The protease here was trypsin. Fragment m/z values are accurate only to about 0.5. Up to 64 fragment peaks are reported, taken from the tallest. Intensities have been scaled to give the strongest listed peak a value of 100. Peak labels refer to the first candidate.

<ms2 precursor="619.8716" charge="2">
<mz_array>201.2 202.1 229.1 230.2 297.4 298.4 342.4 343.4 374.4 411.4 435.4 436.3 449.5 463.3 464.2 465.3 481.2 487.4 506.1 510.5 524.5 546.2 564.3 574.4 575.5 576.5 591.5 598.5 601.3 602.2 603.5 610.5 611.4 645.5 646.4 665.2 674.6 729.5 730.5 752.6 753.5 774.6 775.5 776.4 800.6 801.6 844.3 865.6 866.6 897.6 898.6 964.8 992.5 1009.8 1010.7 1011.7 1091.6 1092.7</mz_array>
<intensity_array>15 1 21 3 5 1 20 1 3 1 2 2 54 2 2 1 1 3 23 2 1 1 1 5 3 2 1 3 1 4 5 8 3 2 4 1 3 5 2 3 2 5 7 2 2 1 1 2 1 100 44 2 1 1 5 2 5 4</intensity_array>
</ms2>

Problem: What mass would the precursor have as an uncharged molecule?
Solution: By the relation M = (m/z − 1.00728) × 2, M is 1237.729 Da.

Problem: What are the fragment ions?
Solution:
- y3+, 374.4
- y4+, 487.4
- y6+, 729.5
- y7+, 800.6
- y8+, 897.6
- y8++, 449.5
- y9+, 1010.7
- y9++, 506.1
- b2+, 229.1
- b3+, 342.4
- b7+, 752.6
- b8+, 865.6
- b10+, 1092.7
- y5-H2O+, 598.5
- a2+, 201.2
- y6+ isotope, 730.5
- y7+ isotope, 801.6
- b8+ isotope, 866.6
- y8+ isotope, 898.6
- y9+ isotope, 1011.7

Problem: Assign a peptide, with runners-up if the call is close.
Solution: DLLPALEIVQK
Posterior probability: 0.99

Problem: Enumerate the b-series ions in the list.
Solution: b2, b3, b7, b8 and b10.

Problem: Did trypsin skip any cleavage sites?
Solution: Missed sites: 0.

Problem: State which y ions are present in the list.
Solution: y3, y4, y6, y7, y8 and y9.